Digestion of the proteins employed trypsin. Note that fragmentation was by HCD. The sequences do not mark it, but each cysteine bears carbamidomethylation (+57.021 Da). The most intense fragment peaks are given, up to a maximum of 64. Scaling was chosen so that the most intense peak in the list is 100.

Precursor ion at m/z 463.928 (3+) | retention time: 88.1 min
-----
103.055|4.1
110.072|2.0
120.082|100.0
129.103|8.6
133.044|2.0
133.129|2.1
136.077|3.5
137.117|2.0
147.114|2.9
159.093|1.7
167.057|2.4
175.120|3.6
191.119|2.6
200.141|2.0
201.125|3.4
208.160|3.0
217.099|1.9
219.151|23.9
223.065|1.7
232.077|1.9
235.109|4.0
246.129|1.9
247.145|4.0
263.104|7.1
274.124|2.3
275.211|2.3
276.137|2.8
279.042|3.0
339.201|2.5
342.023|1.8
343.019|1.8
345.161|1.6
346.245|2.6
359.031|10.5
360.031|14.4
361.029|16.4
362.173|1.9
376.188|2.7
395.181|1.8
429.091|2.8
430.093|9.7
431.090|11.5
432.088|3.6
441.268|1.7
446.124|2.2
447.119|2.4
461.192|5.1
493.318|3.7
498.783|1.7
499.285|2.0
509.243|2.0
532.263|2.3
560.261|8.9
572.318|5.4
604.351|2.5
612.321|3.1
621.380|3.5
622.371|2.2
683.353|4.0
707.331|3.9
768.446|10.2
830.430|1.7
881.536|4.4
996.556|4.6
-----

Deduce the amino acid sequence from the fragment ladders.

The precursor is at m/z 463.928, its charge is 3+, and its neutral mass is 1388.762 Da.

From the C-terminus, the y series, with water plus one proton (19.018) as its origin:
y1 147.114: +128.096 = K
y2 275.211: +128.097 = K
y3 346.245: +71.034 = A
y4 493.318: +147.073 = F
y5 621.380: +128.062 = Q
y6 768.446: +147.066 = F
y7 881.536: +113.090 = L/I
y8 996.556: +115.020 = D
Difference between MH+ and the last y ion: 393.21 = unidentified residues

Reading the b ions from the N-terminus, with a proton (1.007) as the start:
b2 247.145: +246.138 = a gap that fits F + V (order open)
b4 509.243: +262.098 = a gap that fits D + F, or M + M (order open)

The complement of y 996.556 lies 147.08 from b 247.145: F

So far the sequence reads <gap 246.138>FDLFQFAKK, with masses in place of the unread parts. Any L could be I.

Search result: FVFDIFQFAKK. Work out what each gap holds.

The gap of 246.138 is FV, calculated 246.137.
The peptide's calculated mass is 1388.749 Da.

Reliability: 99%
Fragment assignments: 120.08 [imm F], 129.10 [y1-H2O], 147.11 [y1], 200.14 [internal AK], 219.15 [a2], 235.11 [internal FD-CO], 247.15 [b2], 263.10 [internal FD], 275.21 [y2], 276.14 [internal FQ], 346.25 [y3], 362.17 [internal VFD], 376.19 [internal FDI], 441.27 [y7++], 493.32 [y4], 498.78 [y8++], 499.29 [y8++ isotope], 509.24 [b4], 572.32 [y9++], 604.35 [y5-NH3], 621.38 [y5], 768.45 [y6], 881.54 [y7], 996.56 [y8]